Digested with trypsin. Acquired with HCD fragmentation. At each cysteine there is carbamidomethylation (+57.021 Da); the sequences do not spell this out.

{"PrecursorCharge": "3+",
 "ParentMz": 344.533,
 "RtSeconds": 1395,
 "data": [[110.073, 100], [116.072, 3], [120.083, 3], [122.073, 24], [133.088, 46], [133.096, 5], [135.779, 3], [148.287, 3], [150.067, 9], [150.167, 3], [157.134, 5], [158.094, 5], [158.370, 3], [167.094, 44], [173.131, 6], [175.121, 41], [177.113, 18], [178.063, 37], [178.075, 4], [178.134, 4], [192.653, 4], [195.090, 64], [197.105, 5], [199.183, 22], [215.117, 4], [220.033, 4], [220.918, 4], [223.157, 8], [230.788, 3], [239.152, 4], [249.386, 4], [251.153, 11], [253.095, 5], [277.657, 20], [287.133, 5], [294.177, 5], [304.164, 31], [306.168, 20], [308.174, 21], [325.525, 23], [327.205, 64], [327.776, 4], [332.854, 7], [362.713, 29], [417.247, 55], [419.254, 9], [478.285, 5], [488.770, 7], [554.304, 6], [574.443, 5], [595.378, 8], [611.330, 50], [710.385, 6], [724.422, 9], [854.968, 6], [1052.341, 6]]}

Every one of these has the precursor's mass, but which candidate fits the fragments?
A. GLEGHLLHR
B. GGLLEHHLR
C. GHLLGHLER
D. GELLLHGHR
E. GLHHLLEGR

It's C: GHLLGHLER.

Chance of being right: 0.99
Explained peaks: 110.073 Imm-H, 158.094 y1-NH3, 167.094 a2, 175.121 y1, 195.090 b2, 223.157 internal HL-CO, 251.153 internal HL, 277.657 y4++, 287.133 y2-NH3, 304.164 y2, 306.168 y5++, 308.174 b3, 325.525 y8+++, 362.713 y6++, 417.247 y3, 419.254 y7++, 478.285 b5, 554.304 y4, 611.330 y5, 724.422 y6